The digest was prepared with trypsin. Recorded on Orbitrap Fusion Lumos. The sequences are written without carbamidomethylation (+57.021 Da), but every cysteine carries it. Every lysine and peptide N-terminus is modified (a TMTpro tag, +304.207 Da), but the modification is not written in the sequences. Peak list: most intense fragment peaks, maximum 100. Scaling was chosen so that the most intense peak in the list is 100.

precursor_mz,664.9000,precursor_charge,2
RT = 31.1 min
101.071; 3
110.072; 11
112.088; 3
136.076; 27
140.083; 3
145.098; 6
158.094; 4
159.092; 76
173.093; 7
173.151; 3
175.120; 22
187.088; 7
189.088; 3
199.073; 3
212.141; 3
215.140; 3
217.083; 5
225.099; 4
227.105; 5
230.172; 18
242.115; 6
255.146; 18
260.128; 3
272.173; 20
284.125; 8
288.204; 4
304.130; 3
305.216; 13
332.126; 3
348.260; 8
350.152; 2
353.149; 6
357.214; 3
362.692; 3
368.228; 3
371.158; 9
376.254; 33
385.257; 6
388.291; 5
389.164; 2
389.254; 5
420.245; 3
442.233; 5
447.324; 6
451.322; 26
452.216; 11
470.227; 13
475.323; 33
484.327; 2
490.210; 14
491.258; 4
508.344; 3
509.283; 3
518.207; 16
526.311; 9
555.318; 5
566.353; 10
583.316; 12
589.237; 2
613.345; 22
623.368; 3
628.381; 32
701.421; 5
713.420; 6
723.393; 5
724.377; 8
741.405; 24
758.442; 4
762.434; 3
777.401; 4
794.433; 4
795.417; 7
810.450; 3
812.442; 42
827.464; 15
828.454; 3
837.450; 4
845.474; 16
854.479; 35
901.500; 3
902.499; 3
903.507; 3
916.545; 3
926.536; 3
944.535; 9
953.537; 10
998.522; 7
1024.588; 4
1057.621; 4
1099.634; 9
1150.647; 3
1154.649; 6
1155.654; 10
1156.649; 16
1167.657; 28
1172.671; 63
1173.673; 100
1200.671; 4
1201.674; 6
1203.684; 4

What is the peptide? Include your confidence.
AVPEGSVIPR
Chance of being right: 99%

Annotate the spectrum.
854.48  y8
475.32  b2
376.25  b1
628.38  y6
175.12  y1
272.17  y2
255.15  y2-NH3
845.47  b6
827.46  b6-H2O
305.22  cleaved tag
470.23  int(PEGSV)
583.32  int(PEGSVI)
371.16  int(PEGS)
944.54  b7
348.26  a1
284.13  int(PEG)
385.26  y3
447.32  a2
701.42  b4
837.45  y8-NH3
758.44  b5
158.09  y1-NH3
1057.62  b8
112.09  imm. R-NH3
368.23  y3-NH3
916.55  a7
926.54  b7-H2O
357.21  int(GSVI)
484.33  y4

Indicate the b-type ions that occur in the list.
b1, b2, b4, b5, b6, b7 and b8.

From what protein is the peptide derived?
Nicotinamide phosphoribosyltransferase (Nampt, Q99KQ4), residues 118 to 127.

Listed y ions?
y1, y2, y3, y4, y6 and y8.